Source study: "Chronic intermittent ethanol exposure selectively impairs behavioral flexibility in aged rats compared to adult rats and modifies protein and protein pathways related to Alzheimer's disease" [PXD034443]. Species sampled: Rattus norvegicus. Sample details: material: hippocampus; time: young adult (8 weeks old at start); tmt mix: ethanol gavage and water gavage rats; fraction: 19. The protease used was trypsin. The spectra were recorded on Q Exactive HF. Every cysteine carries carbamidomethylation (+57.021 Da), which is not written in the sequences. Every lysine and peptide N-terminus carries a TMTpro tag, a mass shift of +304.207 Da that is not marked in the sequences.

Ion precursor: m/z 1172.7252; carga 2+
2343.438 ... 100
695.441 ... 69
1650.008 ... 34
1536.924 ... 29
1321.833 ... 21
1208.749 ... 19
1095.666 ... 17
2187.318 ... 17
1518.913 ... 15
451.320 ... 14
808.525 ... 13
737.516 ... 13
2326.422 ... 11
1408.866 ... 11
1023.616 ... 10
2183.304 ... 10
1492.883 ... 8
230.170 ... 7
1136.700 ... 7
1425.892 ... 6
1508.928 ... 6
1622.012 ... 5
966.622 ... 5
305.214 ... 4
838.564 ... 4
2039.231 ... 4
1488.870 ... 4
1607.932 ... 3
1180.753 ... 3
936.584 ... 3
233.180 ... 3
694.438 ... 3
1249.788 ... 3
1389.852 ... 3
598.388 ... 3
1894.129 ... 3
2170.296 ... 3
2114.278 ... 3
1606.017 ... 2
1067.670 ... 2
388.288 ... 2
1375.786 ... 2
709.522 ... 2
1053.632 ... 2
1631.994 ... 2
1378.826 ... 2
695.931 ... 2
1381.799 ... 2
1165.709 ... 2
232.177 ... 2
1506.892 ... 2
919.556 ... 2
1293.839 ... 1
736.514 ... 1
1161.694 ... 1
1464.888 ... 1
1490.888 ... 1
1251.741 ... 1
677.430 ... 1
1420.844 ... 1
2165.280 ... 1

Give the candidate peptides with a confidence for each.
1. KTQEILSQLPFK 0.99

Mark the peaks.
{"451.320": "y1", "598.388": "y2", "695.441": "y3", "808.525": "y4", "936.584": "y5", "1023.616": "y6", "1136.700": "y7", "1249.788": "y8", "1378.826": "y9", "1506.892": "y10", "1607.932": "y11", "737.516": "b1", "838.564": "b2", "966.622": "b3", "1095.666": "b4", "1208.749": "b5", "1321.833": "b6", "1408.866": "b7", "1536.924": "b8", "1650.008": "b9", "1894.129": "b11", "677.430": "y3-H2O", "919.556": "y5-NH3", "1488.870": "y10-H2O", "695.931": "b7-H2O(2+)", "1518.913": "b8-H2O", "1631.994": "b9-H2O", "709.522": "a1", "1067.670": "a4", "1180.753": "a5", "1293.839": "a6", "1508.928": "a8", "1622.012": "a9", "305.214": "intact tag"}

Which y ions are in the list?
y1, y2, y3, y4, y5, y6, y7, y8, y9, y10 and y11.

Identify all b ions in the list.
b1, b2, b3, b4, b5, b6, b7, b8, b9 and b11.